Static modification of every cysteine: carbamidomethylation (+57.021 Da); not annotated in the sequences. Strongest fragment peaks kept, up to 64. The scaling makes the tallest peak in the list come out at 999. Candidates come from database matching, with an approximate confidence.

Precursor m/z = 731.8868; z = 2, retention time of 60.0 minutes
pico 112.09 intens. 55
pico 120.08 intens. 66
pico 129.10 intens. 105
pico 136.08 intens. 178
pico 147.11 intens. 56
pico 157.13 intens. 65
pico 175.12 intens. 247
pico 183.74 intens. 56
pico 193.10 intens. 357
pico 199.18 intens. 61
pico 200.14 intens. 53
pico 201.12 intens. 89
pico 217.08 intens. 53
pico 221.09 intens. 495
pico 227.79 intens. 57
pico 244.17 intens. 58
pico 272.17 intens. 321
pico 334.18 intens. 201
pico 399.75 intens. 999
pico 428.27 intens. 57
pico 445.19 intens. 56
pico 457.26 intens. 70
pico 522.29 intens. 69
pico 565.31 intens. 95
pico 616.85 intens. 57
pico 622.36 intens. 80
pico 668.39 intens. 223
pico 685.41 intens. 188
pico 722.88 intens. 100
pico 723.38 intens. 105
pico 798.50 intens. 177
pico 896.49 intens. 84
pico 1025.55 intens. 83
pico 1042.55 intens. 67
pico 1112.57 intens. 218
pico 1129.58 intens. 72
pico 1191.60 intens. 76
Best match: GYLSEDLGSLRPR, 0.99
Mass error: +1.0 ppm
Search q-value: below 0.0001
From protein: tRNA (guanine-N(7)-)-methyltransferase (trmB, A1B475)
Organism: Paracoccus denitrificans
Observed mass: 1461.759 Da
Assigned peaks: 112.09 = imm. R-17, 136.08 = imm. Y, 175.12 = y1, 193.10 = a2, 201.12 = internal LS, 217.08 = internal SE, 221.09 = b2, 272.17 = y2, 334.18 = b3, 399.75 = y7(2+), 445.19 = internal LSED, 457.26 = y8(2+), 565.31 = y10(2+), 668.39 = y6-17, 685.41 = y6, 722.88 = p-18(2+), 723.38 = p-18(2+) iso1, 798.50 = y7, 896.49 = y8-17, 1025.55 = y9-17, 1112.57 = y10-17, 1191.60 = b11

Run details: The sample was taken from Paracoccus denitrificans PD1222. Proteins were subjected to digestion with trypsin. The instrument was Q Exactive.